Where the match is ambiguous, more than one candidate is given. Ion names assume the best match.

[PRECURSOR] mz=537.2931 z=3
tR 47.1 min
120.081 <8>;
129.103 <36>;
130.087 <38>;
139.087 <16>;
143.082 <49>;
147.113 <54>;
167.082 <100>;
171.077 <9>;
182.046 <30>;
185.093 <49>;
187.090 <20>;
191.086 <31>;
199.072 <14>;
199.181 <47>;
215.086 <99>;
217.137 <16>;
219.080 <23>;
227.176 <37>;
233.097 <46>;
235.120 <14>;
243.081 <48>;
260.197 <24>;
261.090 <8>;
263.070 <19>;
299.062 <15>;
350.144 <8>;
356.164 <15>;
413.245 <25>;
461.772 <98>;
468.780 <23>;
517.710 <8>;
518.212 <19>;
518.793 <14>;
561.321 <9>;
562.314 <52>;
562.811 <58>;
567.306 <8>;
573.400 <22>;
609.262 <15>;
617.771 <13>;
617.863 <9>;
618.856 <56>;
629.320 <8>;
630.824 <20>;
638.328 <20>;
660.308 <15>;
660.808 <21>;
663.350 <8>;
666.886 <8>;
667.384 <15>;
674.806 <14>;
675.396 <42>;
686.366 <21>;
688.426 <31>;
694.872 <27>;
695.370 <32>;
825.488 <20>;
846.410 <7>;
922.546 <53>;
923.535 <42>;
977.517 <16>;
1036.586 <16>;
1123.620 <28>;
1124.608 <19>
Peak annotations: 147.113 y1+, 260.197 y2+, 573.400 y5+, 688.426 y6+, 825.488 y7+, 413.245 y7++, 922.546 y8+, 461.772 y8++, 1036.586 y9+, 518.793 y9++, 1123.620 y10+, 562.314 y10++, 618.856 y11++, 675.396 y12++, 261.090 b2+, 129.103 y1-H2O+, 130.087 y1-NH3+, 666.886 y12-NH3++, 243.081 b2-H2O+, 356.164 b3-H2O+, 233.097 a2+, 663.350 internal PHDLSL, 562.811 y10++ iso1
Potential peptides: {"[Acetyl]-SMLLSNPHDLSLLK": 0.99}
Modified residues: acetylation on the N-terminus; Chemical formula: C71H120N18O22S; Precursor error: +1.8 ppm; Bonds covered: 10 of 13; Species: Homo sapiens; Order taken from the database: S1-M2, L10-L12

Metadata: This one is from Homo sapiens. Enzymatic digestion was performed using trypsin. Fragmentation mode: HCD.